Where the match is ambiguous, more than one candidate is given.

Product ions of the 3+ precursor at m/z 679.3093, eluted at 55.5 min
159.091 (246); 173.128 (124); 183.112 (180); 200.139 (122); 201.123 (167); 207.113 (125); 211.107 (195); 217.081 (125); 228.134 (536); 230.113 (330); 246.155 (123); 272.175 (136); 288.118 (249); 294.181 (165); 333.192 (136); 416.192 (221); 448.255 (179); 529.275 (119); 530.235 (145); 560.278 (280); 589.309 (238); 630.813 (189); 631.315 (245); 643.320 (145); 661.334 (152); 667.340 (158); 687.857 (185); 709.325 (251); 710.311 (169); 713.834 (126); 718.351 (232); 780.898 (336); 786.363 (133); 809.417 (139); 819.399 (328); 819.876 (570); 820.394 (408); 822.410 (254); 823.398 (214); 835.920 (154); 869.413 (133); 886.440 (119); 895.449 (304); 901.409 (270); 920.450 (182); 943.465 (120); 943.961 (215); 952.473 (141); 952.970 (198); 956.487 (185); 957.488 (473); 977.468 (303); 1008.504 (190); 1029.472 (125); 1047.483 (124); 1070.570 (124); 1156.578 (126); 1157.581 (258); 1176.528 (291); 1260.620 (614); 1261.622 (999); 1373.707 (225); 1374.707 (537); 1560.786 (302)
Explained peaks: 207.113 [a2], 211.107 [y3-H2O²⁺], 713.834 [y11²⁺], 819.876 [y13²⁺], 869.413 [y14-CH4SO²⁺], 901.409 [y14²⁺], 1029.472 [y8], 1176.528 [y9]
Likeliest peptide: FSYPDIHFDM[Oxidation]NLTYEK [fairly confident]
Precursor mass error: +1.3 ppm | Matched intensity: 12% | Backbone bonds with an ion: 5 of 15 | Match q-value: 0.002 | Species: Homo sapiens | Neutral mass: 2034.906 Da | Order taken from the database: F1-S2, P4-D5, I6-H7, D9-K16
Apparently also in the isolation window: INTQWLLTSGTTEANAWK, charge 3, m/z 678.68; its peaks: 228.134 [b2], 333.192 [y2], 589.309 [y5], 643.320 [b5], 718.351 [y6], 819.399 [y7], 920.450 [y8], 977.468 [y9]

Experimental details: The origin of the sample is Homo sapiens. Digestion enzyme: trypsin. Instrument used: Orbitrap Fusion Lumos. Fragmentation used: HCD.